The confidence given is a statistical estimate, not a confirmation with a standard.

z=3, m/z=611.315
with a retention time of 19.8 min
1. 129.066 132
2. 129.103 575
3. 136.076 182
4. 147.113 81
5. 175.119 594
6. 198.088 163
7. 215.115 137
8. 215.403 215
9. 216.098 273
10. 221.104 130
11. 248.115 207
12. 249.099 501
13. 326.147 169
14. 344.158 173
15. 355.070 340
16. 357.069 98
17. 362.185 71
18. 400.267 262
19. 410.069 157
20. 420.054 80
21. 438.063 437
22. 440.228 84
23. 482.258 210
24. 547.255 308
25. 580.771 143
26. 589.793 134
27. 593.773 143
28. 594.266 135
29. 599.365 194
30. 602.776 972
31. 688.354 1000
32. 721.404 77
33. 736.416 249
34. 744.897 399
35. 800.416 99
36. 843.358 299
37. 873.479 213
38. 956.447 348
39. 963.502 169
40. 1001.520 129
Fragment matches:
* 129.066 = b2
* 136.076 = imm Y
* 175.119 = y1
* 198.088 = b3-H2O
* 216.098 = b3
* 326.147 = b4-H2O
* 344.158 = b4
* 400.267 = y3
* 599.365 = y5
* 688.354 = y12^2
* 736.416 = y6
* 744.897 = y13^2
* 800.416 = y14-NH3^2
* 873.479 = y7
Interpretation: AGSQLGPGYQHHAQPKR
Probability correct: 99%
Runners-up: none close
Elemental formula: C79H122N28O23
Calculated mass: 1830.9238 Da
Intensity explained: 40%
Cleavages seen: 9 of 16
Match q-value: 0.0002
Residues whose order the peaks leave open: A1-G2, G6-Q10, A13-Q14, P15-K16

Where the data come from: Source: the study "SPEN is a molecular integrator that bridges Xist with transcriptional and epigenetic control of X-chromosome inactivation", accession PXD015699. The sample was obtained from Mus musculus. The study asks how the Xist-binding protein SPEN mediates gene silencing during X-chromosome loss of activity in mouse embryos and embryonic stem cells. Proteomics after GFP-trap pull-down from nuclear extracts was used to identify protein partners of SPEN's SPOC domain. Recorded for this sample: material: nuclear extract; extract: GFP-trap immunoprecipitate. Proteins were cut into peptides with trypsin. The instrument was Q Exactive HF-X, and the fragmentation method was HCD.